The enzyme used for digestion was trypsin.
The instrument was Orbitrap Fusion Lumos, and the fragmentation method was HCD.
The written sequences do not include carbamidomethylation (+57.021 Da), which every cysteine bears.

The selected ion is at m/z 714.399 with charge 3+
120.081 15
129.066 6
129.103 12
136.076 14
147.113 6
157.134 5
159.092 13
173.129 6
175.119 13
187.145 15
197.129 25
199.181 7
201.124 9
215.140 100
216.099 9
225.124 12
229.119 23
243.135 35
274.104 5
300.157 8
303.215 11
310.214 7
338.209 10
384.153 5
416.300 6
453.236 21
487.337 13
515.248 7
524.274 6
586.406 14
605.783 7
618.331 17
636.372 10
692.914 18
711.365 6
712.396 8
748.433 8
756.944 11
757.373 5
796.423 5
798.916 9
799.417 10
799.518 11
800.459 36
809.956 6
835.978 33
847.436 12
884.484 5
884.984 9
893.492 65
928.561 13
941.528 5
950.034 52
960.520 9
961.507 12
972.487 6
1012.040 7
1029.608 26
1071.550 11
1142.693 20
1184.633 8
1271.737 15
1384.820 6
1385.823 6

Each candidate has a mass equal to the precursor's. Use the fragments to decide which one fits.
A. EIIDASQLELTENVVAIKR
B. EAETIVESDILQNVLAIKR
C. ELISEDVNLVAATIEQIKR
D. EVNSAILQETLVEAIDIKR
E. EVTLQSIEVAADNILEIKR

EIIDASQLELTENVVAIKR, option A. b and y ion matches: 20 for A, 4 for B, 7 for C, 4 for D and 4 for E.

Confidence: secure
Identified fragments: {"215.140": "a2", "893.492": "y16++", "950.034": "y17++", "800.459": "y14++", "243.135": "b2", "835.978": "y15++", "1029.608": "y9", "229.119": "int ID", "453.236": "b4-H2O", "1142.693": "y10", "692.914": "y12++", "1271.737": "y11", "586.406": "y5", "487.337": "y4", "928.561": "y8", "175.119": "y1", "225.124": "b2-H2O", "799.518": "y7", "756.944": "y13++", "303.215": "y2", "636.372": "y11++", "338.209": "b3-H2O", "884.984": "y16-NH3++", "216.099": "int SQ", "201.124": "int ID-CO", "748.433": "y13-NH3++", "300.157": "int IDA", "1385.823": "y12 M+1", "1384.820": "y12", "524.274": "b5-H2O", "416.300": "y3", "884.484": "y16-H2O++", "757.373": "b7", "941.528": "y17-NH3++", "274.104": "int DAS"}
Likely also present: IKGGWTDVDVIITQPSVMGK/3 at m/z 715.39, with y1 147.113, y6 618.331, y8 847.436, y9 960.520, b9 972.487, b10 1071.550, b11 1184.633